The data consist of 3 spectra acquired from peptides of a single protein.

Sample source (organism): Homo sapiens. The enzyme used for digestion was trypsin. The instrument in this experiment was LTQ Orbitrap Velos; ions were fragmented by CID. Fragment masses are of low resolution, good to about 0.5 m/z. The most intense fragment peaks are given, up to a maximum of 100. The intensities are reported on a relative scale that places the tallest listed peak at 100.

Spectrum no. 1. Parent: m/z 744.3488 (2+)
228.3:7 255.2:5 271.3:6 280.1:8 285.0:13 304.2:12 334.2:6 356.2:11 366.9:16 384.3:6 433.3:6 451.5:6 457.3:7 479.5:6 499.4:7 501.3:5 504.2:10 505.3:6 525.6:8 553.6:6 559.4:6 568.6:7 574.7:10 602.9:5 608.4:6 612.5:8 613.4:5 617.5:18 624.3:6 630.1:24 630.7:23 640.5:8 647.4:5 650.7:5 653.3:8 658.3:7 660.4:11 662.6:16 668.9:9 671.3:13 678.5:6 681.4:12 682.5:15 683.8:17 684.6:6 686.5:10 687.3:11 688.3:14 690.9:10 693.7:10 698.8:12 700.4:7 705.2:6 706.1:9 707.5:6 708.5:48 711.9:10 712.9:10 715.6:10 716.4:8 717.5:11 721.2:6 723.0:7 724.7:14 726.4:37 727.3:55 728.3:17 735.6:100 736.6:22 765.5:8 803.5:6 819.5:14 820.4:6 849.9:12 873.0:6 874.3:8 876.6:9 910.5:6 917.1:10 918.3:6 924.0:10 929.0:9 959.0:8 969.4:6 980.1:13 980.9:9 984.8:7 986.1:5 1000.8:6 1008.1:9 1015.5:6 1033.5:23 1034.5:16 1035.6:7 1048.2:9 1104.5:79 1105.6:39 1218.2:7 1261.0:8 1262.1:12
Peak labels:
735.6: precursor-H2O^2
1104.5: y10
1105.6: y10 M+1
1033.5: y9
630.7: y12^2
617.5: y5
1034.5: y9 M+1
688.3: y6
671.3: y6-NH3
285.0: b3
304.2: y2
356.2: a4
504.2: y4
228.3: b2
433.3: y3
384.3: b4
803.5: y7
1015.5: y9-H2O
First choice: INGVADDDALAEER (very strong)

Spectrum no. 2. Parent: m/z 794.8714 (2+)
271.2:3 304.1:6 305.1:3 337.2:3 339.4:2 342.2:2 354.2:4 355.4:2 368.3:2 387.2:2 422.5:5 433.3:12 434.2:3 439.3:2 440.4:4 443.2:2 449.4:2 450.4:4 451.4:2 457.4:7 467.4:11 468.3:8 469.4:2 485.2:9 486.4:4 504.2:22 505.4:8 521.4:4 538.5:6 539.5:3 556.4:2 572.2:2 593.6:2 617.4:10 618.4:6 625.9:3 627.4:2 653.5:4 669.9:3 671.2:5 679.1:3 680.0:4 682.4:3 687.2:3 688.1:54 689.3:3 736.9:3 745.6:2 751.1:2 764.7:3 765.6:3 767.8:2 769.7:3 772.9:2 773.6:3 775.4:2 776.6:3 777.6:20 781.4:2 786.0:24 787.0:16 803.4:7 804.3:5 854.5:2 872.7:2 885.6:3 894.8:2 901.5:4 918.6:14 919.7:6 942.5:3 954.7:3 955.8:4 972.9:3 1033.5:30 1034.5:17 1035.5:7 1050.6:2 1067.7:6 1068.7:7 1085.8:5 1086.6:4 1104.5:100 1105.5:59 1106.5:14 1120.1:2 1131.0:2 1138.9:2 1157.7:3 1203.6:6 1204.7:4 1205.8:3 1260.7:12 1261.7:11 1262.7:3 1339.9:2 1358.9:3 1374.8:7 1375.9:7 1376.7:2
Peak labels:
1104.5: y10
1105.5: y10 M+1
688.1: y6 or y13^2
1033.5: y9
786.0: precursor-H2O^2
504.2: y4
1034.5: y9 M+1
918.6: y8
1260.7: y12
433.3: y3
1261.7: y12 M+1
467.4: b5-H2O
617.4: y5
485.2: b5
505.4: y4 M+1
457.4: a5
803.4: y7
1203.6: y11
304.1: y2
919.7: y8 M+1
1067.7: b11-H2O
1204.7: y11 M+1
434.2: y3 M+1
556.4: b6
First choice: TINGVADDDALAEER (very strong)

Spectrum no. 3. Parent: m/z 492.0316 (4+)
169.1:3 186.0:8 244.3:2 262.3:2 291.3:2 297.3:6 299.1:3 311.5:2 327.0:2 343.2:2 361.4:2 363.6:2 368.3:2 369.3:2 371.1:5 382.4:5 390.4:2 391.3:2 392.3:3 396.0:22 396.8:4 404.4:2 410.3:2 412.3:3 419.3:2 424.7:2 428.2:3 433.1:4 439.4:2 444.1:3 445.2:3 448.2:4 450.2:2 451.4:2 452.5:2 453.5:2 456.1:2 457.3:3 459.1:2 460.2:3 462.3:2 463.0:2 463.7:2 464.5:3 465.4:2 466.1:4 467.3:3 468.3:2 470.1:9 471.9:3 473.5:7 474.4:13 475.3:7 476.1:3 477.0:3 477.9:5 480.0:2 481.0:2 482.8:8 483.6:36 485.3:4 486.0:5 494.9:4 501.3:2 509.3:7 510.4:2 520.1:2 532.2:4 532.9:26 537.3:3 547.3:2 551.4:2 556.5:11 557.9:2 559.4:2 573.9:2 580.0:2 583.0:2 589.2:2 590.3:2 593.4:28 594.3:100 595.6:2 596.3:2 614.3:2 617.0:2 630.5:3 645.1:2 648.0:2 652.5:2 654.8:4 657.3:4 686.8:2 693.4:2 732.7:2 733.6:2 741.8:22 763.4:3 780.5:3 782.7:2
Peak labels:
594.3: y5
593.4: y11^2
396.0: y11^3
741.8: y14^2
186.0: b2
371.1: b4
First choice: GQNALPAQPAGLRPPKPPR (very strong)

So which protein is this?
DnaJ homolog subfamily B member 6 (DNAJB6, O75190).

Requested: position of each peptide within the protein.
TINGVADDDALAEER (228-242), INGVADDDALAEER (229-242), GQNALPAQPAGLRPPKPPR (246-264).

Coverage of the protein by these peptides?
Residue count: 34 covered of 326 total (10%).